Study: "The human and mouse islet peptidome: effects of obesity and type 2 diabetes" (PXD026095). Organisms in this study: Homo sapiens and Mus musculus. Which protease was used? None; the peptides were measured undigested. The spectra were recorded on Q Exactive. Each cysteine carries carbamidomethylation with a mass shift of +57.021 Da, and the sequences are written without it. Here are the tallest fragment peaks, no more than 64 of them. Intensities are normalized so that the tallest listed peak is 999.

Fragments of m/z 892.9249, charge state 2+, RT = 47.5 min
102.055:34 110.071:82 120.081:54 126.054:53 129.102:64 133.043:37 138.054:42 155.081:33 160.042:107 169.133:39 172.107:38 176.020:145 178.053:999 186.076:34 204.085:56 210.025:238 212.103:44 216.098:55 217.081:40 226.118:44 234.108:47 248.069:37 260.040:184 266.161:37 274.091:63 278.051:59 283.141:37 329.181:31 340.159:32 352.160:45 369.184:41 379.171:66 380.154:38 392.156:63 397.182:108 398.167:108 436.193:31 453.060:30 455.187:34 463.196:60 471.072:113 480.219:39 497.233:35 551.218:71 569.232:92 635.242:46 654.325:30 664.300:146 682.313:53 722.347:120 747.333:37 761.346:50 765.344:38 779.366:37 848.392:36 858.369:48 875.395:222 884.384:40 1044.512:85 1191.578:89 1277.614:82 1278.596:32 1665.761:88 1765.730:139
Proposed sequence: HKFYNTGPVFSCLNT
ID confidence: probable
Modified residues: only the fixed ones | Calculated mass: 1783.8352 Da | Share of listed intensity explained: 14% | Backbone bonds with an ion: 6 of 14 | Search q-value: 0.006 | Protein: Urocortin-3 (Ucn3, Q924A4) | Position in protein: 24-38 | Taxon: Mus musculus | Measured neutral mass: 1783.835 Da | Order not shown by the fragments: H1-K2, F3-G7, P8-V9, S11-L13
Peak identities: y1-H2O = 102.055; Imm-H = 110.071; Imm-F = 120.081; Imm-C(cam) = 133.043; y2-H2O = 216.098; y2-NH3 = 217.081; y2 = 234.108; b2 = 266.161; y3-H2O = 329.181; b7 = 848.392; b9 = 1044.512; b10 = 1191.578; b14 = 1665.761